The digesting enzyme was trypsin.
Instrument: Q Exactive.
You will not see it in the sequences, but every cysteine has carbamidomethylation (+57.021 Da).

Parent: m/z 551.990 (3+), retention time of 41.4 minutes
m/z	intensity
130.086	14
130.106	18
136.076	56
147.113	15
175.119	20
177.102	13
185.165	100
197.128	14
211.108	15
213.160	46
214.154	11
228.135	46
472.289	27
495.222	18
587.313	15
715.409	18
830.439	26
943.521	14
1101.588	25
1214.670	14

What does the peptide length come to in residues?
The peptide has 15 residues.

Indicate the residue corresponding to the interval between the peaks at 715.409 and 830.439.
The difference is 115.030, which corresponds to aspartate (D), residue mass 115.027.

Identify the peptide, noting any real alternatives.
LVVQISAIDKDVTPR - 99%

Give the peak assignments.
| m/z | ion |
|---|---|
| 175.119 | y1 |
| 472.289 | y4 |
| 587.313 | y5 |
| 715.409 | y6 |
| 830.439 | y7 |
| 943.521 | y8 |
| 1101.588 | y10 |
| 1214.670 | y11 |
| 213.160 | b2 |
| 228.135 | y4-NH3^2 |
| 185.165 | a2 |

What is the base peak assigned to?
Peak m/z 185.165 -> a2: the first 2 residues (LV), charge 1+, minus CO.